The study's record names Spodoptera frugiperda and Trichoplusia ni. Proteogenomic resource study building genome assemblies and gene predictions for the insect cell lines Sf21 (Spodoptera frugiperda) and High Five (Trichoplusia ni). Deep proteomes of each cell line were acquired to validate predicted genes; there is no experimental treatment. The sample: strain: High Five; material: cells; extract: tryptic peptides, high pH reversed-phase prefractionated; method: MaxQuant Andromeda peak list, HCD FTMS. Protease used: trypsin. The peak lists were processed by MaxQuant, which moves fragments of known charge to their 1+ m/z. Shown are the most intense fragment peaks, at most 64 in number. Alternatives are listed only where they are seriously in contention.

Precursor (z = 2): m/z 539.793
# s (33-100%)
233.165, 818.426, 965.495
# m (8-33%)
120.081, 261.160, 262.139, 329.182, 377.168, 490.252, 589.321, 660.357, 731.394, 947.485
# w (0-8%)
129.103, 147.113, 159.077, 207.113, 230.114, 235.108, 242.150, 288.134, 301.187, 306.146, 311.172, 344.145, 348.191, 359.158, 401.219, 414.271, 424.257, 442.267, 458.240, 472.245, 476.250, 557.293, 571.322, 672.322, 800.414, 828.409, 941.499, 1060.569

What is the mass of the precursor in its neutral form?
Result 1077.571 Da; calc: (m/z − 1.00728) × 2.

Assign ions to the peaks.
120.081 Imm-F, 129.103 y(1)-H2O, 147.113 y(1), 159.077 internal SA, 207.113 internal FS-CO, 230.114 internal SAA, 233.165 a(2), 235.108 internal FS, 242.150 internal AAV, 261.160 b(2), 262.139 y(2), 288.134 internal FSA-H2O, 306.146 internal FSA, 329.182 internal SAAV, 344.145 internal IDD, 348.191 b(3), 359.158 y(3)-H2O, 377.168 y(3), 401.219 b(4)-H2O, 472.245 y(4)-H2O, 490.252 y(4), 571.322 b(6)-H2O, 589.321 y(5), 660.357 y(6), 731.394 y(7), 800.414 y(8)-H2O, 818.426 y(8), 947.485 y(9)-H2O, 965.495 y(9)

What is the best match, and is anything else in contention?
IFSAAVIDDK
Match probability: 0.99
Other contenders: none in contention

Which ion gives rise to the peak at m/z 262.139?
The signal at m/z 262.139 is annotated y(2): the last 2 residues (DK), charge 1+.